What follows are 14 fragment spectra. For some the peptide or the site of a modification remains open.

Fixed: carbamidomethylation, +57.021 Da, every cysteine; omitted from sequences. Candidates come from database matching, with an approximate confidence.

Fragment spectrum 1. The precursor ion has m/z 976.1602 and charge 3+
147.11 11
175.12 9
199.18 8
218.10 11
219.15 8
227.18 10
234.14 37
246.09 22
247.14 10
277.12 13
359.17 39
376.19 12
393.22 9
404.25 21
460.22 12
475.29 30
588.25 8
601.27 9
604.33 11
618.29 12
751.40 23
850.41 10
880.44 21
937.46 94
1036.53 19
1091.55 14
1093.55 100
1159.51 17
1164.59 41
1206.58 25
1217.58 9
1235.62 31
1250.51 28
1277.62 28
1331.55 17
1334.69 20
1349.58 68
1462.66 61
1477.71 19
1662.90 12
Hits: no peptide assigned
Measured neutral mass: 2925.459 Da

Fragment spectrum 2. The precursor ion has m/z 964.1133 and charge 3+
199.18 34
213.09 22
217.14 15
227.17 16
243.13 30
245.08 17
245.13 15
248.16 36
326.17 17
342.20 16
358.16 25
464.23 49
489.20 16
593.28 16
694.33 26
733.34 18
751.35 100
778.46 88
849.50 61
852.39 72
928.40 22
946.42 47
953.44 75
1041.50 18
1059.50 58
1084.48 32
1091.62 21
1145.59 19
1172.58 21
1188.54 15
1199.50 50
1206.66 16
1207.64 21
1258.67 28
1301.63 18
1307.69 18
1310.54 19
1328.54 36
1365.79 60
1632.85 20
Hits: not identified
Measured neutral mass: 2889.318 Da

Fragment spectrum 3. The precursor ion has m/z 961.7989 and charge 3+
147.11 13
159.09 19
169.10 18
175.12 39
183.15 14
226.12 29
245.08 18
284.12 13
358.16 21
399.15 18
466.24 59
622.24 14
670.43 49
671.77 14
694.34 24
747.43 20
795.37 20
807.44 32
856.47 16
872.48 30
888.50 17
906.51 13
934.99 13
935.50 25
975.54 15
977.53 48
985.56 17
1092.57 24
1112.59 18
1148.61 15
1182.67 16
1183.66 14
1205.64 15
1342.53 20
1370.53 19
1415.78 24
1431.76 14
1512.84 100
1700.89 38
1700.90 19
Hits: unidentified
Measured neutral mass: 2882.375 Da

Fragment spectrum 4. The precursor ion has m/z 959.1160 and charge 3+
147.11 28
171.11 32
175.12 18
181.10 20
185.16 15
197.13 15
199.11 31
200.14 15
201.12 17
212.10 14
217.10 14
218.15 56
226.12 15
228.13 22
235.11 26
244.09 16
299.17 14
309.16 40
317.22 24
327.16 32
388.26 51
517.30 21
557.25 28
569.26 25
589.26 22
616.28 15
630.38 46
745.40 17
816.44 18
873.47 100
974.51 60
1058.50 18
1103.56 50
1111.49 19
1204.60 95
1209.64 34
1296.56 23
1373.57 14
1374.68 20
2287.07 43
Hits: unassigned
Measured neutral mass: 2874.326 Da

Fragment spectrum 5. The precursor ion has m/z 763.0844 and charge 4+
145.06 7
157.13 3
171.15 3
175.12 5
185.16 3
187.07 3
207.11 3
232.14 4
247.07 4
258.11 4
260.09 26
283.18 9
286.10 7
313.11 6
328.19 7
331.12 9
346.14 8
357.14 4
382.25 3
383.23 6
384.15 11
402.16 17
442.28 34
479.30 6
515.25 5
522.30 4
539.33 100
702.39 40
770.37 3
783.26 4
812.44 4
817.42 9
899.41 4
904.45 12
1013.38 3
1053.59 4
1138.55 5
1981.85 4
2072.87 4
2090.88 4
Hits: not identified
Measured neutral mass: 3048.308 Da

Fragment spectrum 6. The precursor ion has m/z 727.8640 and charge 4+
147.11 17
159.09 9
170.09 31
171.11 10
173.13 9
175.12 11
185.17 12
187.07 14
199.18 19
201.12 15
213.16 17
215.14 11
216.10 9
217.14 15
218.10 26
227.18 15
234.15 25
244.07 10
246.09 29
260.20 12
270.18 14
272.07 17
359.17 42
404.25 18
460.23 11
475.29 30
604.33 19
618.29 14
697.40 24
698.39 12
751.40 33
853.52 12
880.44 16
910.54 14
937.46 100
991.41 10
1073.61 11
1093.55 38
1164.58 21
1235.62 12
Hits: no confident match
Measured neutral mass: 2907.427 Da

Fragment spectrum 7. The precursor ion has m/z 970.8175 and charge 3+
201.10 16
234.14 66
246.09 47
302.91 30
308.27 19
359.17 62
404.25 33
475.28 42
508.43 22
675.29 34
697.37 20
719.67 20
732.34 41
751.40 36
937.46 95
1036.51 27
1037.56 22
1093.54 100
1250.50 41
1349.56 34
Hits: none found
Measured neutral mass: 2909.431 Da

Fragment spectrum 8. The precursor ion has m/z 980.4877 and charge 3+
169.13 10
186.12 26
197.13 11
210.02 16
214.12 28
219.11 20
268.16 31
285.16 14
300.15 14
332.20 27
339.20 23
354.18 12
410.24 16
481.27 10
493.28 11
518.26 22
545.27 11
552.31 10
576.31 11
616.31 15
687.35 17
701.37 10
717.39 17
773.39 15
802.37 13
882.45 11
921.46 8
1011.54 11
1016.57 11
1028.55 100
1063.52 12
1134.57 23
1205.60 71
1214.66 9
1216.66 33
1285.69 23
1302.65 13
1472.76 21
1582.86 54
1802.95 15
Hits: not identified
Measured neutral mass: 2938.441 Da

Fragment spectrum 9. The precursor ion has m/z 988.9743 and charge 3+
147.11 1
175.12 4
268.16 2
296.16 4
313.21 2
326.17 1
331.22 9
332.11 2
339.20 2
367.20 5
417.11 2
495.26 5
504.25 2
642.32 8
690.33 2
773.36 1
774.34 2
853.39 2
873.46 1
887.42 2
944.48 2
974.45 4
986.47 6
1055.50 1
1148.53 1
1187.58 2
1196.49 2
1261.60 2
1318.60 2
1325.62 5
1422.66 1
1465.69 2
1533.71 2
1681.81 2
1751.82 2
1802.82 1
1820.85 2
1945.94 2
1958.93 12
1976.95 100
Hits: unidentified
Measured neutral mass: 2963.901 Da

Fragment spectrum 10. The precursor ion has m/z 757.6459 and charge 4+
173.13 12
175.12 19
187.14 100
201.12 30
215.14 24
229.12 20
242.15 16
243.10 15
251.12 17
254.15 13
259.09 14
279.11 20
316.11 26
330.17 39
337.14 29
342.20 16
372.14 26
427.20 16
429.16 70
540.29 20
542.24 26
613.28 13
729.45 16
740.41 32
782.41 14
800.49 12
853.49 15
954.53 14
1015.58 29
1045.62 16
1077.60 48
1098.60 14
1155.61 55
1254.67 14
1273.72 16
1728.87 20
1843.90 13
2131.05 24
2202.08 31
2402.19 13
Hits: none found
Measured neutral mass: 3026.554 Da

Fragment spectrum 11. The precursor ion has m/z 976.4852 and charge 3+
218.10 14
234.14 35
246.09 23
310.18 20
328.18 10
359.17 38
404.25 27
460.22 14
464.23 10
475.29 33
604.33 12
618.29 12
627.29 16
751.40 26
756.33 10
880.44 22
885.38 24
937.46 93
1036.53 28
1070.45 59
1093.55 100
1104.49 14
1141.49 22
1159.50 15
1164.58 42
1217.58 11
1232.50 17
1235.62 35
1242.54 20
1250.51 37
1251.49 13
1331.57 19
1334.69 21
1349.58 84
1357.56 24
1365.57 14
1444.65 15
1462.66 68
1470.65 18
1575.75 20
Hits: unassigned
Measured neutral mass: 2926.434 Da

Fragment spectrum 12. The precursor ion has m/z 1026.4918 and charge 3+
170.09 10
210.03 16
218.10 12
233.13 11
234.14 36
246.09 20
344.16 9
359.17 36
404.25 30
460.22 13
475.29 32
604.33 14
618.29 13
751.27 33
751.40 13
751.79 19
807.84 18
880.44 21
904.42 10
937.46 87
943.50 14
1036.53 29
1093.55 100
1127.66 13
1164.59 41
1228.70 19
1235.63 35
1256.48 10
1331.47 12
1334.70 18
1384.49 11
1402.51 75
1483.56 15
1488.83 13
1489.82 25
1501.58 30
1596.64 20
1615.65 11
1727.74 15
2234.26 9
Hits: unknown
Measured neutral mass: 3076.454 Da

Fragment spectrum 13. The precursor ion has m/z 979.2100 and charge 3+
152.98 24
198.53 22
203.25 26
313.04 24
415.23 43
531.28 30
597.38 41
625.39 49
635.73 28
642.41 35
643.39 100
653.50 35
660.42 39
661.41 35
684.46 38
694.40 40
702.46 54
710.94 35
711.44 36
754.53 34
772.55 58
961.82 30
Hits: not identified
Measured neutral mass: 2934.608 Da

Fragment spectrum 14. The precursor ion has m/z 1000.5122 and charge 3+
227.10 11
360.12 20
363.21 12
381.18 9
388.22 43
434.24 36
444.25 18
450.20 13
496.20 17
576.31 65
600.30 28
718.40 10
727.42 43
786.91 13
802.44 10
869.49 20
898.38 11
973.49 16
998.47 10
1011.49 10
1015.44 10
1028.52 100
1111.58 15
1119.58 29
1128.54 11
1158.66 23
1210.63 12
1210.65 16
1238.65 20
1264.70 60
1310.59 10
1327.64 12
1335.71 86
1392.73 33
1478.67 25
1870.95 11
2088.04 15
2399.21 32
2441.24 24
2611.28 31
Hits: unidentified
Measured neutral mass: 2998.515 Da

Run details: Material from Cricetulus griseus was analysed. The peptides result from digestion with trypsin. The mass spectrometer was Q Exactive HF. Fragment peaks have been charge-reduced to 1+ wherever their charge could be determined.